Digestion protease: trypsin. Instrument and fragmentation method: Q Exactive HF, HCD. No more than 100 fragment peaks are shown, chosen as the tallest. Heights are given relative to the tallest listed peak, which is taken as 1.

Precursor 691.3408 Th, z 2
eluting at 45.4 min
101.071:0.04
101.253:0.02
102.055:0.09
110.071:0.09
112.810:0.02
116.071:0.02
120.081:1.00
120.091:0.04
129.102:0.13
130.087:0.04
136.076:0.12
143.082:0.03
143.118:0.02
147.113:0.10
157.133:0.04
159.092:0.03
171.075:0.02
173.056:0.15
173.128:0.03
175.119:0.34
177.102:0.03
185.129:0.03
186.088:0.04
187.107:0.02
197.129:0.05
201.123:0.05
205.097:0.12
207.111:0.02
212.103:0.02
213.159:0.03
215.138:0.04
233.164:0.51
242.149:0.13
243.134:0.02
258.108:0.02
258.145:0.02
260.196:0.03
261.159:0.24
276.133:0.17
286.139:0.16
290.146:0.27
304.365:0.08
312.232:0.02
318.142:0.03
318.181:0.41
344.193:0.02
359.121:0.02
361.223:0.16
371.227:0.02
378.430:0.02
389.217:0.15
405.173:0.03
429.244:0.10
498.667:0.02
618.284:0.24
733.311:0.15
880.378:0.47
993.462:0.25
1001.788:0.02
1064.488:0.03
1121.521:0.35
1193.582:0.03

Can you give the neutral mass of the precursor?
1380.667 Da, obtained as 2 × (m/z − 1.00728).

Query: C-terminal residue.
It is arginine (R).

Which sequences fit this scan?
  LFGAIFDNVDDR - confident

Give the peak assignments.
y1 = 175.119, y2 = 290.146, y3 = 405.173, y5 = 618.284, y6 = 733.311, y7 = 880.378, y8 = 993.462, y10 = 1121.521, b2 = 261.159, b3 = 318.181, b4 = 389.217, a2 = 233.164, a4 = 361.223, internal-AI-28 = 157.133, internal-FG-28 = 177.102, internal-AI = 185.129, internal-FG = 205.097, internal-GAI = 242.149, internal-FGA = 276.133, imm(F) = 120.081

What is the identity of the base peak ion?
m/z 120.081 is due to imm(F), that is, the immonium ion of phenylalanine.

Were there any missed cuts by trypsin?
No missed cleavages.

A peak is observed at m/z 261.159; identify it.
That's b2 at m/z 261.159, in other words the first 2 residues (LF), charge 1+.